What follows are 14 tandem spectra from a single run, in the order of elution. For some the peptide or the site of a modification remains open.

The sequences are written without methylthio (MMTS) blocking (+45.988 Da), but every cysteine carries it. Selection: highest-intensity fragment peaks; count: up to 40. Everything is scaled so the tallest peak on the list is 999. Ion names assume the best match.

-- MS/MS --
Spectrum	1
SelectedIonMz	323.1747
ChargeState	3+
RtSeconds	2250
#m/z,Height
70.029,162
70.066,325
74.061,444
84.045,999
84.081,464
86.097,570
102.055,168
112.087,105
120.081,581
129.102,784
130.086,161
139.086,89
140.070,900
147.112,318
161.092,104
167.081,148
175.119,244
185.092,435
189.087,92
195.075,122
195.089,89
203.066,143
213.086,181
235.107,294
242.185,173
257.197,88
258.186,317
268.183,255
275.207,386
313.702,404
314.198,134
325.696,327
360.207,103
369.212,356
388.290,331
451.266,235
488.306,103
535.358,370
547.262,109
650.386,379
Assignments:
ion	m/z
y1	147.112
y1++	74.061
y2	275.207
y3	388.290
y4	535.358
y4++	268.183
y5	650.386
y5++	325.696
y6++	369.212
y1-H2O	129.102
y1-NH3	130.086
y2-H2O	257.197
y6-H2O++	360.207
b2-H2O	213.086
a1	102.055
internal TS-CO	161.092
internal TS	189.087
internal SN(deam)	203.066
internal IK	242.185
imm(E-H2O)	84.045
imm(K-NH3)	84.081
imm(L/I)	86.097
imm(F)	120.081
ID: ETSN(deam)FIKK - firm
Calculated mass: 966.5022 Da | Precursor mass error: +0.1 ppm | Observed mass: 966.502 Da

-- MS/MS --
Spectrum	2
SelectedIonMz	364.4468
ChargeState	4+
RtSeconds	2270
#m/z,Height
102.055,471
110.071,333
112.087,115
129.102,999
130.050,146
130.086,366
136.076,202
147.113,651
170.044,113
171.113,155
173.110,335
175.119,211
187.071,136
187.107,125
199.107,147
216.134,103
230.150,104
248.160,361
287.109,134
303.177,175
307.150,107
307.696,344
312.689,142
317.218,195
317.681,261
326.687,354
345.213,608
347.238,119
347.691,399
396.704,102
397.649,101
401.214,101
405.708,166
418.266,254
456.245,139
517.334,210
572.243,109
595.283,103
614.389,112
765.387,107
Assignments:
ion	m/z
y1	147.113
y2	248.160
y3	345.213
y3++	173.110
y13+++	456.245
b2	216.134
b8++	405.708
y1-H2O	129.102
y1-NH3	130.086
y2-H2O	230.150
b2-NH3	199.107
b8-H2O++	396.704
imm(E)	102.055
imm(H)	110.071
ID: SKEGLHGTLGEPTK as its M+1 isotope - good
Calculated mass: 1452.7573 Da | Observed mass: 1453.758 Da (M+1 peak)

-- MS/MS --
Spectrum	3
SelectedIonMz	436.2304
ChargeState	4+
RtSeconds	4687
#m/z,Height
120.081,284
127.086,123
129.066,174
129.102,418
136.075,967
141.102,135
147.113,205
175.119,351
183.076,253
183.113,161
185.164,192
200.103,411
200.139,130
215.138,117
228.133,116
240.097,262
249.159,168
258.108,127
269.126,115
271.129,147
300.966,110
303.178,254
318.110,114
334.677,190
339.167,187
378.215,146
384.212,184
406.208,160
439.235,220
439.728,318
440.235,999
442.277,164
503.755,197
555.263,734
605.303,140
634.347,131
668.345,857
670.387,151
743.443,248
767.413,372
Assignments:
ion	m/z
y1	175.119
y2	303.178
y3	440.235
y4	555.263
y5	668.345
y5++	334.677
y6	767.413
y6++	384.212
b2	200.103
b4	605.303
y4-H2O++	269.126
y7-H2O++	439.235
y7-NH3++	439.728
y8-H2O++	503.755
b2-NH3	183.076
internal QV-CO	200.139
internal QV	228.133
internal EQ-H2O	240.097
internal EQ	258.108
internal K(gg)Y-CO	378.215
internal K(gg)Y	406.208
imm(Y)	136.075
ID: AQK(gg)YLEQVLDHQR - good
Calculated mass: 1740.8907 Da | Precursor mass error: +1.0 ppm | Observed mass: 1740.892 Da

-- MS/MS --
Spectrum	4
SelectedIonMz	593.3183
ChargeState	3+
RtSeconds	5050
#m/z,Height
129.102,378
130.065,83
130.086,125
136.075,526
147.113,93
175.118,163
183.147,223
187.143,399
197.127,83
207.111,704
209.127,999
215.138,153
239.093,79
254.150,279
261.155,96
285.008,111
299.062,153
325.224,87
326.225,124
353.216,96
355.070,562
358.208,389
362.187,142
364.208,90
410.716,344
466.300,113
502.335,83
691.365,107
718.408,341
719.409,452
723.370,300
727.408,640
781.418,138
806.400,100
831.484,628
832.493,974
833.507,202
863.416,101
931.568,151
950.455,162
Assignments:
ion	m/z
y1	147.113
y3	261.155
y8	727.408
y8++	364.208
b6	723.370
b6++	362.187
b7++	410.716
y1-H2O	129.102
y1-NH3	130.086
ID: RAHLMNPMVPGLAQGGK as its M+1 isotope - good
Calculated mass: 1775.9287 Da | Observed mass: 1776.933 Da (M+1 peak)

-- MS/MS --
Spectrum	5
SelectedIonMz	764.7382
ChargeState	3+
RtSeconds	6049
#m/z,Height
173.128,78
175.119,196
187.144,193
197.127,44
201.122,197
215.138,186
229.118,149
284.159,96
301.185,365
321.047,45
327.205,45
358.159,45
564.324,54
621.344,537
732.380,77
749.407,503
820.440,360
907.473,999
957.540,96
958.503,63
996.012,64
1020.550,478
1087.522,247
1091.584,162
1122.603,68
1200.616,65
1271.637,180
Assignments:
ion	m/z
y1	175.119
y8	957.540
y12	1271.637
b2	201.122
b8	907.473
b9	1020.550
a2	173.128
ID: SLNYAKMVLDAGAQFLTVHGR as its M+1 isotope - fair
Observed mass: 2291.193 Da (M+1 peak)

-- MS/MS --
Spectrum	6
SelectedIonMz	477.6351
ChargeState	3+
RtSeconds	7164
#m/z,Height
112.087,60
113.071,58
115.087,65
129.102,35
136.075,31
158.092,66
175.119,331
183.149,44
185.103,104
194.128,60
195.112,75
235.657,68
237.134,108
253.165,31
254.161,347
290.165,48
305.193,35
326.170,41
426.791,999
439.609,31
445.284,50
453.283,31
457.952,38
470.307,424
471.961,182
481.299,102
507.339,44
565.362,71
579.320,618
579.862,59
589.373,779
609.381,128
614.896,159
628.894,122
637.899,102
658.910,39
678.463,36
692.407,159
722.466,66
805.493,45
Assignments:
ion	m/z
y1	175.119
y4	470.307
y4++	235.657
y7++	426.791
y10++	589.373
y11+++	445.284
b2	254.161
b5	579.320
b5++	290.165
b6	692.407
b7	805.493
b8++	481.299
b11++	628.894
y1-NH3	158.092
y4-NH3	453.283
y5-NH3	609.381
y5-NH3++	305.193
y6-NH3	722.466
y11-NH3++	658.910
b2-NH3	237.134
precursor-NH3+++	471.961
internal PLD	326.170
imm(R-NH3)	112.087
ID: PRPLDLLRPVVR - firm
Calculated mass: 1429.8882 Da | Precursor mass error: -3.3 ppm | Observed mass: 1429.883 Da

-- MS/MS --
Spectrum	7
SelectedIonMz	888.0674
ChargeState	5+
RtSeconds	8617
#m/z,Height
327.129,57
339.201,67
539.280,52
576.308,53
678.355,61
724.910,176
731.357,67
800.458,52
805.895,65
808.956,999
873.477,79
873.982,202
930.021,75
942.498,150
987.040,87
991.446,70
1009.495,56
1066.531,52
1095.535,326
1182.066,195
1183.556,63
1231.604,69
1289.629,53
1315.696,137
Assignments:
ion	m/z
y13++	724.910
y15++	808.956
y16++	873.477
y17++	930.021
y18++	987.040
b21++	1182.066
b22++	1231.604
internal APGI	339.201
y16++ M+1	873.982
ID: TIEPEWDVKDPTVSSHISNINVNLEPAPGILEREPIATPR as its M+2 isotope - tentative
Observed mass: 4435.301 Da (M+2 peak)

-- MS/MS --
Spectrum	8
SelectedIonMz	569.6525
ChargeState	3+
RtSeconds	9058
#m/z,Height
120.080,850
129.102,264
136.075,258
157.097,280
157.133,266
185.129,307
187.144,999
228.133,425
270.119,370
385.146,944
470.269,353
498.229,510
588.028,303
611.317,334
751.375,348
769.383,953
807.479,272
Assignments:
ion	m/z
y2	270.119
y3	385.146
y4	498.229
y5	611.317
y7	769.383
b2	157.097
b3	228.133
y7-H2O	751.375
a2	129.102
internal AI-CO	157.133
internal AI	185.129
ID: VGAIIAQTALGTLIDHN - good
Calculated mass: 1705.9363 Da | Precursor mass error: -0.4 ppm | Observed mass: 1705.936 Da

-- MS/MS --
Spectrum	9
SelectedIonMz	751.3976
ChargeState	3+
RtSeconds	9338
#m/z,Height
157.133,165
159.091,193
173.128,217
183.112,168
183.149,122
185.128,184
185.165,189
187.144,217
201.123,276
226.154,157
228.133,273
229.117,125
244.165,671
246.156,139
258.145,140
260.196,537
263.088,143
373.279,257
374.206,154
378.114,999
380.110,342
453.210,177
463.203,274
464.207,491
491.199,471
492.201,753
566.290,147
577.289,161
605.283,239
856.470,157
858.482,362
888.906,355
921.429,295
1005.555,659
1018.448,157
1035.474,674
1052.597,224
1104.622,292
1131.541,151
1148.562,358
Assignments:
ion	m/z
y8	921.429
y9	1035.474
y10	1148.562
b7	858.482
b8	1005.555
b9	1104.622
y2-H2O	258.145
y9-NH3	1018.448
internal PYI	374.206
imm(W)	159.091
ID: WGLKPYIFVLNNN(-nh3)GYTIEK - speculative; WGLKPYIFVLNN(-nh3)NGYTIEK - speculative
Observed mass: 2251.171 Da

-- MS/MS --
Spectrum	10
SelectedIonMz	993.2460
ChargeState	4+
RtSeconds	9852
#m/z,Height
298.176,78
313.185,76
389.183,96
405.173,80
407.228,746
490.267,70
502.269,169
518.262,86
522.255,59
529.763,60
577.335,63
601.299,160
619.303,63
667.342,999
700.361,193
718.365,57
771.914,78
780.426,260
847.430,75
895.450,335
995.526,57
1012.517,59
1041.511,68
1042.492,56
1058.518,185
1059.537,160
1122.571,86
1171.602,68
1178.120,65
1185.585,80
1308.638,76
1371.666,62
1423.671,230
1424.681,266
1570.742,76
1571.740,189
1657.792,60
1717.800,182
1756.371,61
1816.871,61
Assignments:
ion	m/z
y3	407.228
y5	667.342
y6	780.426
y7	895.450
y9	1122.571
y11	1308.638
y12	1423.671
y13	1570.742
y14	1717.800
y15	1816.871
b4	389.183
b5	502.269
b10	1058.518
b11	1171.602
b13	1371.666
b10-NH3	1041.511
internal PVT	298.176
internal PVTGYT	619.303
y12 M+1	1424.681
y13 M+1	1571.740
ID: SLGMIQSINNIEAYPVTGYTVFFN(deam)GEQVDIPYPYK as its M+1 isotope - good
Calculated mass: 3967.9230 Da | Observed mass: 3968.955 Da (M+1 peak)

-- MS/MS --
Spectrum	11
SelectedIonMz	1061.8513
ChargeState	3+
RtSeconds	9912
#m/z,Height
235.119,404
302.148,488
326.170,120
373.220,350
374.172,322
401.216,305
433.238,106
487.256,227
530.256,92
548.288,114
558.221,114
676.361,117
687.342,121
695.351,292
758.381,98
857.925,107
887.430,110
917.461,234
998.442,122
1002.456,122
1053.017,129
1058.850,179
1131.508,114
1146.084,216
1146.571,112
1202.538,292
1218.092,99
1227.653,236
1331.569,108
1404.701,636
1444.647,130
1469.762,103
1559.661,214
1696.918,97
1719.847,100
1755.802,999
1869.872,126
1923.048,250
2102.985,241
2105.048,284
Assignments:
ion	m/z
y5	687.342
y6	758.381
y7	887.430
y8	1002.456
y9	1131.508
y10	1202.538
y11	1331.569
y12	1444.647
y13	1559.661
y15	1755.802
y18	2102.985
internal PGF	302.148
internal PGFV	401.216
internal PGFVF	548.288
internal PGFVFF	695.351
ID: AEPGFVFFIAPHLPVDLEAEDEAFTTYR as its M+2 isotope - good
Calculated mass: 3180.5444 Da | Observed mass: 3182.532 Da (M+2 peak)

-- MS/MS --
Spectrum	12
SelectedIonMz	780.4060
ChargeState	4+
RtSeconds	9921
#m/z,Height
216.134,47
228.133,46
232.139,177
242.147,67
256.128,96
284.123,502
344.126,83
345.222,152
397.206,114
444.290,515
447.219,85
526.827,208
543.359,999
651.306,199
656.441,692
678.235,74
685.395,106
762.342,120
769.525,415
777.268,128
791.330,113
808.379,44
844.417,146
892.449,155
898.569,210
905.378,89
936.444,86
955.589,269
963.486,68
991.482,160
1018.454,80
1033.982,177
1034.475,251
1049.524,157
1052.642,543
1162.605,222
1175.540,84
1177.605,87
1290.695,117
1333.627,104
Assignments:
ion	m/z
y2	232.139
y3	345.222
y4	444.290
y5	543.359
y6	656.441
y7	769.525
y8	898.569
y9	955.589
y10	1052.642
y10++	526.827
b2	216.134
b7	808.379
b8	936.444
b9	1049.524
b10	1162.605
b11	1290.695
b18++	1033.982
b21++	1175.540
b24+++	892.449
internal LN	228.133
internal QI	242.147
internal PGE	284.123
internal PMD	344.126
internal PGEL	397.206
b18++ M+1	1034.475
ID: SKETNTFQILKPMDGCLNPGELLVVLGR - firm
Calculated mass: 3117.6025 Da | Precursor mass error: -2.4 ppm | Observed mass: 3117.595 Da

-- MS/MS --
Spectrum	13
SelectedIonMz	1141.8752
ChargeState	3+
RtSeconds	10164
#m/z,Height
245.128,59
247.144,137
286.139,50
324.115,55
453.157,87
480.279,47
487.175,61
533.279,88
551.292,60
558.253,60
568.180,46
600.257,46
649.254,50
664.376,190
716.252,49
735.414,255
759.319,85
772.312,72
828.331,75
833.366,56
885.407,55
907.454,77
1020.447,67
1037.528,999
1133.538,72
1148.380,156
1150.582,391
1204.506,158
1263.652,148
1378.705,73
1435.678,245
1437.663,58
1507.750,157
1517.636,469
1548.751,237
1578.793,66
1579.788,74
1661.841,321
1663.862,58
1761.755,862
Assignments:
ion	m/z
y2	324.115
y3	453.157
y4	568.180
y6	828.331
y9	1204.506
y12	1517.636
y12++	759.319
y14	1761.755
b5	551.292
b6	664.376
b7	735.414
b9	907.454
b14	1435.678
b15	1548.751
b16	1661.841
b5-H2O	533.279
internal PF	245.128
internal DIG	286.139
internal PFPTD	558.253
ID: HINSVLAGDQDIGDLLPFPTDTFQLFDECR as its M+1 isotope - good
Calculated mass: 3421.5959 Da | Observed mass: 3422.604 Da (M+1 peak)

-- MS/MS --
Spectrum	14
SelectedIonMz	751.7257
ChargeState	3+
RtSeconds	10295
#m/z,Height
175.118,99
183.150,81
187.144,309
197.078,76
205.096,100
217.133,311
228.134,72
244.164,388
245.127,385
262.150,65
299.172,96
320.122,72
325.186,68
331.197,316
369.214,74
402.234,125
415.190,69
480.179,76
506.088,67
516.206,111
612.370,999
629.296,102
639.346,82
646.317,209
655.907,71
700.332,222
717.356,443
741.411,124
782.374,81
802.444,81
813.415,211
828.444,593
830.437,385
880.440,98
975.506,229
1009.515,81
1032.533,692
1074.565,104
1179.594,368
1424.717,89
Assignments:
ion	m/z
y2	244.164
y3	331.197
y4	402.234
y6	612.370
y7	741.411
y8	828.444
y9	975.506
y10	1032.533
y11	1179.594
b3	320.122
b6	646.317
b7	717.356
b8	830.437
b10	1074.565
b5-NH3	516.206
b6-NH3	629.296
b7-NH3	700.332
b8-NH3	813.415
a8	802.444
internal GF	205.096
internal PF-CO	217.133
internal NL	228.134
internal PF	245.127
internal NLA	299.172
internal PIAS	369.214
ID: N(deam)GFVNLALPFFGFSEPIASPK - good
Calculated mass: 2252.1518 Da | Precursor mass error: +1.6 ppm | Observed mass: 2252.155 Da

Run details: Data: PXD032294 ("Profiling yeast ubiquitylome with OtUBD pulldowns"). The material is from Saccharomyces cerevisiae. Sample conditions: material: whole cell lysate, affinity pulldown eluate; medium: YPD; time: mid-exponential phase. The proteins had been digested by trypsin. Acquisition was done on Q Exactive.